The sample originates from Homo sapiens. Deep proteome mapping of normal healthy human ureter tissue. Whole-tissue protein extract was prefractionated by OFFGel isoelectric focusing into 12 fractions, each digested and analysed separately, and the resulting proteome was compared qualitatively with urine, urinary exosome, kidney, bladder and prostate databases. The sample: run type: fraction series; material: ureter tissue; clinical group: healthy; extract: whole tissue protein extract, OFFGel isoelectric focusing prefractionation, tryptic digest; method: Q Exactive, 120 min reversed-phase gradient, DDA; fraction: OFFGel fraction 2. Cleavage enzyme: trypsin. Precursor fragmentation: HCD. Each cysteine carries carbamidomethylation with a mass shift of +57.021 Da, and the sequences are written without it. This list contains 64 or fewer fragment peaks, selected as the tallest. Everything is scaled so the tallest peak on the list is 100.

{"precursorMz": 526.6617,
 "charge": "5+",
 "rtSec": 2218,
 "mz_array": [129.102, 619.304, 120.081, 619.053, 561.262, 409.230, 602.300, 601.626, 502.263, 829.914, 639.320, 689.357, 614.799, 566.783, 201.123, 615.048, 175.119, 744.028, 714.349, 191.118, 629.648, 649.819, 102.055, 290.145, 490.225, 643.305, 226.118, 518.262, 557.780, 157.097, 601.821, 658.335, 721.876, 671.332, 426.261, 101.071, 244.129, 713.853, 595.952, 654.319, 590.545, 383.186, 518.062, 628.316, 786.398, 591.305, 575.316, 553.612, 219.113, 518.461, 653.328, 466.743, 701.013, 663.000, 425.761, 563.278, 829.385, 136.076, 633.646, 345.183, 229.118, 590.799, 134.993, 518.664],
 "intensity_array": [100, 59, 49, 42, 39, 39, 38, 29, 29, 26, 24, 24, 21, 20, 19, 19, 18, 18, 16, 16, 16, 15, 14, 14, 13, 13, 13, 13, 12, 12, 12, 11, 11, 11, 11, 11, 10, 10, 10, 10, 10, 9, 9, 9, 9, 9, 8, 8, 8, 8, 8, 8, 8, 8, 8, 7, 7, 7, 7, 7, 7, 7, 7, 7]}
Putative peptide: (carb)-LDKENALDRAEQAEADKKAAEDR, near certain
Monoisotopic mass: 2628.2739 Da | Precursor error: -0.7 ppm | Explained intensity: 54% | Residues whose order the peaks leave open: D2-K3, R9-E11, A20-E21
Fragment matches:
101.071 → Imm-Q
102.055 → Imm-E
129.102 → a1
157.097 → b1
175.119 → y1
201.123 → internal LD-CO
229.118 → internal LD
244.129 → a2
290.145 → y2
345.183 → y6 2+
409.230 → y7 2+
466.743 → y8 2+
490.225 → y4
502.263 → y9 2+
557.780 → y10-H2O 2+
561.262 → y5
563.278 → y15 3+
566.783 → y10 2+
601.626 → y16 3+
602.300 → y11 2+
639.320 → y17 3+
643.305 → b5
649.819 → b11 2+
663.000 → y18 3+
689.357 → y6
701.013 → y19 3+
713.853 → b12 2+
714.349 → b12 2+ isotope
744.028 → y20 3+